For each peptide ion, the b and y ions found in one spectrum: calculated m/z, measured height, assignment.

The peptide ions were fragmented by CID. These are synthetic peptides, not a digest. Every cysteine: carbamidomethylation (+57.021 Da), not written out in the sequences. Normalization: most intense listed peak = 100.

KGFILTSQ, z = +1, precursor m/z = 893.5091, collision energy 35
333.192 | 5.0 <b3>
335.156 | 4.0 <y3>
446.276 | 35.0 <b4>
448.240 | 4.0 <y4>
559.360 | 80.0 <b5>
561.324 | 6.0 <y5>
660.408 | 68.0 <b6>
708.393 | 3.0 <y6>
747.440 | 100.0 <b7>
765.414 | 22.0 <y7>

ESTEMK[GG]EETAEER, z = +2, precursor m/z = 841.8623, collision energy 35
304.162 | 24.0 <y2>
410.679 | 9.0 <b6^2>
433.204 | 26.0 <y3>
447.172 | 3.0 <b4>
504.241 | 34.0 <y4>
553.260 | 7.0 <y8^2>
578.213 | 4.0 <b5>
605.289 | 50.0 <y5>
618.780 | 25.0 <y9^2>
683.301 | 9.0 <y10^2>
734.332 | 100.0 <y6>
777.341 | 12.0 <y12^2>
820.351 | 20.0 <b6>
863.374 | 94.0 <y7>
949.393 | 10.0 <b7>
1078.436 | 11.0 <b8>
1105.512 | 61.0 <y8>
1179.483 | 9.0 <b9>
1236.552 | 33.0 <y9>
1250.521 | 9.0 <b10>
1365.595 | 6.0 <y10>
1379.563 | 9.0 <b11>
1508.606 | 6.0 <b12>

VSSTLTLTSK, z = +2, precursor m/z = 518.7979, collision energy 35
187.108 | 20.5 <b2>
234.145 | 4.5 <y2>
335.193 | 13.6 <y3>
375.187 | 2.3 <b4>
425.748 | 6.8 <y8^2>
448.277 | 13.6 <y4>
488.271 | 18.2 <b5>
549.324 | 50.0 <y5>
589.319 | 4.5 <b6>
662.408 | 29.5 <y6>
702.403 | 4.5 <b7>
763.456 | 20.5 <y7>
850.488 | 100.0 <y8>
937.520 | 22.7 <y9>

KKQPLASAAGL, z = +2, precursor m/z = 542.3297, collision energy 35
189.123 | 16.7 <y2>
257.197 | 10.6 <b2>
260.160 | 19.7 <y3>
298.200 | 3.0 <b5^2>
331.198 | 7.6 <y4>
333.719 | 6.1 <b6^2>
377.235 | 4.5 <b7^2>
385.256 | 59.1 <b3>
412.753 | 19.7 <b8^2>
418.230 | 27.3 <y5>
448.272 | 93.9 <b9^2>
476.782 | 90.9 <b10^2>
478.282 | 7.6 <y10^2>
482.309 | 7.6 <b4>
489.267 | 30.3 <y6>
595.393 | 24.2 <b5>
602.351 | 3.0 <y7>
666.430 | 62.1 <b6>
699.404 | 100.0 <y8>
753.462 | 24.2 <b7>
824.499 | 43.9 <b8>
827.462 | 16.7 <y9>
895.536 | 34.8 <b9>
952.557 | 9.1 <b10>
955.557 | 22.7 <y10>

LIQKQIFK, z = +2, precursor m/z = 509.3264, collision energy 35
147.113 | 3.0 <y1>
227.175 | 19.0 <b2>
242.168 | 3.0 <b4^2>
294.181 | 21.0 <y2>
355.234 | 14.0 <b3>
396.242 | 28.0 <y6^2>
407.265 | 9.0 <y3>
436.274 | 2.0 <b7^2>
452.784 | 53.0 <y7^2>
483.329 | 5.0 <b4>
535.324 | 22.0 <y4>
611.388 | 8.0 <b5>
663.419 | 45.0 <y5>
724.472 | 21.0 <b6>
791.477 | 100.0 <y6>
871.540 | 22.0 <b7>
904.561 | 3.0 <y7>

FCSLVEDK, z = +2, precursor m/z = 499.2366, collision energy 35
262.140 | 10.0 <y2>
308.106 | 34.0 <b2>
391.182 | 6.0 <y3>
395.138 | 4.0 <b3>
425.702 | 6.0 <y7^2>
490.251 | 41.0 <y4>
603.335 | 8.0 <y5>
607.291 | 4.0 <b5>
690.367 | 100.0 <y6>
736.333 | 5.0 <b6>
850.398 | 8.0 <y7>
851.360 | 5.0 <b7>

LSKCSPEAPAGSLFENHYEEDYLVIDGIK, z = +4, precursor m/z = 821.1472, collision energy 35
317.218 | 4.0 <y3>
401.692 | 1.0 <b7^2>
432.245 | 3.0 <y4>
437.210 | 7.0 <b8^2>
485.737 | 3.0 <b9^2>
521.255 | 9.0 <b10^2>
545.329 | 16.0 <y5>
549.766 | 3.0 <b11^2>
576.281 | 3.0 <b5>
593.282 | 3.0 <b12^2>
609.289 | 1.0 <b17^3>
644.398 | 28.0 <y6>
647.332 | 1.0 <y11^2>
649.824 | 10.0 <b13^2>
663.644 | 2.0 <b18^3>
673.334 | 5.0 <b6>
699.677 | 1.0 <y17^3>
706.658 | 4.0 <b19^3>
723.358 | 4.0 <b14^2>
728.864 | 2.0 <y12^2>
747.695 | 2.0 <y19^3>
749.672 | 5.0 <b20^3>
757.482 | 12.0 <y7>
787.880 | 14.0 <b15^2>
802.376 | 8.0 <b7>
803.725 | 100.0 <y21^3>
827.404 | 3.0 <y22^3>
842.369 | 7.0 <b22^3>
854.415 | 5.0 <y14^2>
870.418 | 2.0 <y23^3>
873.413 | 42.0 <b8>
880.064 | 14.0 <b23^3>
902.769 | 9.0 <y24^3>
913.431 | 6.0 <b17^2>
918.936 | 8.0 <y15^2>
920.545 | 5.0 <y8>
931.780 | 2.0 <y25^3>
950.781 | 5.0 <b25^3>
985.124 | 2.0 <y26^3>
989.124 | 6.0 <b26^3>
992.470 | 48.0 <y16^2>
994.962 | 3.0 <b18^2>
1008.131 | 4.0 <b27^3>
1027.822 | 8.0 <y27^3>
1035.572 | 2.0 <y9>
1041.503 | 2.0 <b10>
1045.825 | 10.0 <b28^3>
1049.012 | 9.0 <y17^2>
1056.833 | 8.0 <y28^3>
1059.484 | 5.0 <b19^2>
1092.528 | 20.0 <y18^2>
1098.525 | 1.0 <b11>
1121.039 | 43.0 <y19^2>
1124.005 | 3.0 <b20^2>
1156.558 | 17.0 <y20^2>
1164.615 | 4.0 <y10>
1181.518 | 14.0 <b21^2>
1205.084 | 53.0 <y21^2>
1240.603 | 2.0 <y22^2>
1263.050 | 12.0 <b22^2>
1293.657 | 2.0 <y11>
1319.592 | 6.0 <b23^2>
1369.126 | 2.0 <b24^2>